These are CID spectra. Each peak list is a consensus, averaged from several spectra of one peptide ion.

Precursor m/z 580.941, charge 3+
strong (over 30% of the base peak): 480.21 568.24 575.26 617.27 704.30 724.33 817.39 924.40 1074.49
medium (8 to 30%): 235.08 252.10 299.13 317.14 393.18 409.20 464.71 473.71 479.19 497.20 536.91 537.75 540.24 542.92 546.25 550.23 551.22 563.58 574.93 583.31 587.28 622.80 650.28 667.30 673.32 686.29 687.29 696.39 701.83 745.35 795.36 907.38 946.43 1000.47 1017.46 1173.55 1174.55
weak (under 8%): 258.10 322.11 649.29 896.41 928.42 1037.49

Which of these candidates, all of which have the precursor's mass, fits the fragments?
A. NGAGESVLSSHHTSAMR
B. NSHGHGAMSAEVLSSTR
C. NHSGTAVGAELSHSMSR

Answer: C
Ion matches (b and y): 0 for A, 3 for B and 25 for C.

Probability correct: 99%
Peak assignments:
b2-NH3 235.08
b2 252.10
internal-GAE 258.10
internal-SGTA 317.14
b3-NH3 322.11
y3 393.18
y7(2+) 409.20
y8-H2O(2+) 464.71
y8(2+) 473.71
b5-H2O 479.19
y4 480.21
b5 497.20
y10(2+) 537.75
a6 540.24
y16(3+) 542.92
b6-H2O 550.23
b6 568.24
parent-H2O(3+) 574.93
parent-NH3(3+) 575.26
y11(2+) 587.28
y5 617.27
y12(2+) 622.80
b7-H2O 649.29
b7-NH3 650.28
b7 667.30
y13(2+) 673.32
y6-H2O 686.29
y14(2+) 701.83
y6 704.30
b8 724.33
y15(2+) 745.35
b9 795.36
y7 817.39
a10 896.41
b10-NH3 907.38
b10 924.40
y8-H2O 928.42
y8 946.43
y9 1017.46
b11 1037.49
y10 1074.49
y11 1173.55
y11 13C 1174.55